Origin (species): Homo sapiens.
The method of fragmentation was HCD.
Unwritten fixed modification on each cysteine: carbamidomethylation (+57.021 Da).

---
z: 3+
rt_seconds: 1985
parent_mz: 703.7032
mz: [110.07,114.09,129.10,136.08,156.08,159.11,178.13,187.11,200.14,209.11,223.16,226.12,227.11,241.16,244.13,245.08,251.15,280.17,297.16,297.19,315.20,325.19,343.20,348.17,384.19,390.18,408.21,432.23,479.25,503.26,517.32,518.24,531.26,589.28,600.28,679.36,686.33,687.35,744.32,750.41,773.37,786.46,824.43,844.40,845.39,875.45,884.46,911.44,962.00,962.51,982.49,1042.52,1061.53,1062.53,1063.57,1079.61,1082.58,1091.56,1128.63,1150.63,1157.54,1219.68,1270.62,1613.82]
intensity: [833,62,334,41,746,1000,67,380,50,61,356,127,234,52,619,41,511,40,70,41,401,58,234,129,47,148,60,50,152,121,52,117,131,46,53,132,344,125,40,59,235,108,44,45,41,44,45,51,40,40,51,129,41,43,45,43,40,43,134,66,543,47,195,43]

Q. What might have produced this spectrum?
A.
  SVGVVTTTRVQHASPAGAYAH 0.99

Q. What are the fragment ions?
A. 110.07 (imm H), 136.08 (imm Y), 156.08 (y1), 159.11 (a2), 187.11 (b2), 209.11 (y2-H2O), 226.12 (b3-H2O), 227.11 (y2), 244.13 (b3), 315.20 (a4), 325.19 (b4-H2O), 343.20 (b4), 390.18 (y3), 518.24 (y5), 531.26 (int. PAGAYA), 589.28 (y6), 686.33 (y7), 773.37 (y8), 844.40 (y9), 875.45 (y17-NH3^2), 962.00 (y19^2), 1128.63 (b11)

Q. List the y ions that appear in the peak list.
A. y1, y2, y3, y5, y6, y7, y8, y9 and y19.